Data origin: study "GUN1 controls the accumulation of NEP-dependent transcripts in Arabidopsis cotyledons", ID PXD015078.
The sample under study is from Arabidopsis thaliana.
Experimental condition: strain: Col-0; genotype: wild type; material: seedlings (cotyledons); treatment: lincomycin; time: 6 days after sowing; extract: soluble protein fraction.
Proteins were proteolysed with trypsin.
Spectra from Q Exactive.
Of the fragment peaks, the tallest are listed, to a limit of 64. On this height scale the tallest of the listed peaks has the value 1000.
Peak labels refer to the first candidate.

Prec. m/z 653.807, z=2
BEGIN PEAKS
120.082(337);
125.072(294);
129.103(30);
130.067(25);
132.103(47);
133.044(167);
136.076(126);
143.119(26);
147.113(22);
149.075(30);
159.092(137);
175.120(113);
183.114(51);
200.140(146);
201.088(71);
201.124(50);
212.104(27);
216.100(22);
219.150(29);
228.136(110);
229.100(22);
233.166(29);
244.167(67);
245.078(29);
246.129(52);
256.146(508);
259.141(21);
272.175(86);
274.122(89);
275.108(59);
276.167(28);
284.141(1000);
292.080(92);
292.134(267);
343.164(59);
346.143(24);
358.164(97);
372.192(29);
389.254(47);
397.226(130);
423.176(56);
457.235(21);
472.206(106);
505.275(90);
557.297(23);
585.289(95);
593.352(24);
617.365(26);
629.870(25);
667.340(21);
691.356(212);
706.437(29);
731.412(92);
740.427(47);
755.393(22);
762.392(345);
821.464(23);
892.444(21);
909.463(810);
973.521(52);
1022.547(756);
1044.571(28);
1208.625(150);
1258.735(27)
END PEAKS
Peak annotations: 292.134 (y_2); 133.044 (immonium C(cam)); 200.140 (a_2); 228.136 (b_2); 472.206 (b_4); 585.289 (b_5); 274.122 (y_2-H2O); 343.164 (b_3); 423.176 (y_3); 132.103 (y_1); 557.297 (a_5); 755.393 (b_7); 667.340 (b_6-NH3)
Peptide call: NLDELVAEMC[Carbamidomethyl]L
Assignment confidence: 0.90
Modified residues: carbamidomethylation on C10
Chemical formula: C54H91N13O20S2
Monoisotopic mass: 1305.5945 Da
Bond coverage: 8 of 10
Residues the ladder does not order: N1-L2, V6-A7